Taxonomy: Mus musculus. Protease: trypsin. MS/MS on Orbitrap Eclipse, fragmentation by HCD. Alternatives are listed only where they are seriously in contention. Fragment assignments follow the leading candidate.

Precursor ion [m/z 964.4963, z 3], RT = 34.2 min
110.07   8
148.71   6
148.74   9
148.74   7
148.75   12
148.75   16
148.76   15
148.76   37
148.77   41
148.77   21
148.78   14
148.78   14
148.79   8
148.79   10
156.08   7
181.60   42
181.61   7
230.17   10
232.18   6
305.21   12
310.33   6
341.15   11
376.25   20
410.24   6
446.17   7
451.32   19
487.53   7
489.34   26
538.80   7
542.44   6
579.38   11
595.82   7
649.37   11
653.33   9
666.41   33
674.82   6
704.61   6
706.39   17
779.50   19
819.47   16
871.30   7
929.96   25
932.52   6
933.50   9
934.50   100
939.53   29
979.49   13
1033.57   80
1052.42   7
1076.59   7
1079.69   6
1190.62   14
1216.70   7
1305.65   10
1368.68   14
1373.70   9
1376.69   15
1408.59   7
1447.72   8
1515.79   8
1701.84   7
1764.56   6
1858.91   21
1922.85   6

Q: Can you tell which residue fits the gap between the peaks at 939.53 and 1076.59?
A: The two peaks differ by 137.06; this matches histidine (H), residue mass 137.06.

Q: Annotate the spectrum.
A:
m/z 934.50: b6
m/z 1033.57: b7
m/z 666.41: y3
m/z 939.53: y5
m/z 489.34: b2
m/z 929.96: y16^2+
m/z 1858.91: y16
m/z 376.25: b1
m/z 779.50: y4
m/z 451.32: y1
m/z 706.39: b4
m/z 819.47: b5
m/z 1376.69: y10
m/z 1190.62: y8
m/z 979.49: y17^2+
m/z 305.21: cleaved tag
m/z 579.38: y2
m/z 649.37: b3
m/z 341.15: int. PGGE
m/z 1305.65: y9
m/z 653.33: y9^2+
m/z 1373.70: b11
m/z 1447.72: y11
m/z 1515.79: b13
m/z 110.07: imm. H
m/z 538.80: y6^2+
m/z 1701.84: b15
m/z 446.17: int. C[Carbamidomethyl]GLD
m/z 595.82: y8^2+
m/z 1076.59: y6

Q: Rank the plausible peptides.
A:
1. [TMTpro]-ALC[Carbamidomethyl]GLDVPGGEAAADGGHC[Carbamidomethyl]LSQK[TMTpro] [99%]